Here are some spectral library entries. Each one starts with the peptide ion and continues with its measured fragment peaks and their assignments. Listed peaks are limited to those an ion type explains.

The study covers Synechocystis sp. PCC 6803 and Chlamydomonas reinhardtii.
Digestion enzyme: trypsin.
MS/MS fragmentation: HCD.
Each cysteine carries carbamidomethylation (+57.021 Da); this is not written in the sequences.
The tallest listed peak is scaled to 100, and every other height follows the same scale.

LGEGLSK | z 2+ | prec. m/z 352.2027
[129.102,11] y1-H2O
[130.086,6] y1-NH3
[143.118,11] a2
[147.113,7] y1
[171.113,16] b2
[183.112,1] internal LS-H2O
[187.071,6] internal GE
[201.123,2] internal LS
[216.134,7] y2-H2O
[234.145,33] y2
[244.092,12] internal GEG
[258.145,2] y5-H2O 2+
[282.143,2] b3-H2O
[300.155,2] b3
[329.181,8] a4
[347.228,4] y3
[357.176,2] b4
[404.249,18] y4
[515.282,6] y5-H2O
[533.291,15] y5
[572.302,8] y6-H2O
[590.313,100] y6
Reliability: 99%